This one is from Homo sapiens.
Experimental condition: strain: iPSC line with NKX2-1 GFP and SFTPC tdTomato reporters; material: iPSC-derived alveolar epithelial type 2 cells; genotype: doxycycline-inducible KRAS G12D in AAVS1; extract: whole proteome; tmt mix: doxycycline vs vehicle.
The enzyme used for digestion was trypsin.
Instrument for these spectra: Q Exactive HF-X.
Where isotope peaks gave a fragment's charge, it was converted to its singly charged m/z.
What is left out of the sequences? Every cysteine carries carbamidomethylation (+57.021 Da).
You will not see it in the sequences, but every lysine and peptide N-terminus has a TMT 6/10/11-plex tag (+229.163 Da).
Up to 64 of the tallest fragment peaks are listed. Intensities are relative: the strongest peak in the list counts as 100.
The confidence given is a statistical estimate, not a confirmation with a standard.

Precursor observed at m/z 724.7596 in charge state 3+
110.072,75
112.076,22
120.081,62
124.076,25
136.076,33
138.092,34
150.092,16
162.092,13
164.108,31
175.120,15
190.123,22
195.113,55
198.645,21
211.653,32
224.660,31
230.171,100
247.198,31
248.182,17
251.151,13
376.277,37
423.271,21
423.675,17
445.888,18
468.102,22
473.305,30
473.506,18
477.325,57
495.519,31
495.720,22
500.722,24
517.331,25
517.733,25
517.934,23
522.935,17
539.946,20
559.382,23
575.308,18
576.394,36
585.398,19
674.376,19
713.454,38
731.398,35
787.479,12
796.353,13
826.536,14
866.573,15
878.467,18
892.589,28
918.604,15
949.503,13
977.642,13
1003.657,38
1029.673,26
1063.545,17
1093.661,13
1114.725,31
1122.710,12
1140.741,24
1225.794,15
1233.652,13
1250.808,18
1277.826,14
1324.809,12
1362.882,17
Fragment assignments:
| m/z | ion |
|---|---|
| 376.28 | y1 |
| 477.33 | y2 |
| 576.39 | y3 |
| 713.45 | y4 |
| 826.54 | y5 |
| 575.31 | b3 |
| 674.38 | b4 |
| 731.40 | b5 |
| 878.47 | b6 |
| 949.50 | b7 |
| 1063.55 | b8 |
| 1233.65 | b10 |
| 110.07 | imm H |
| 120.08 | imm F |
| 230.17 | tag ion |
Candidate peptides:
- DMVVGFANLGILHVTK - 99%
Error: +1.3 ppm; Intensity explained: 34%; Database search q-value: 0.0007; Protein match: Nuclear factor NF-kappa-B p105 subunit (NFKB1, P19838); Location: 131-146; Precursor neutral mass: 2171.257 Da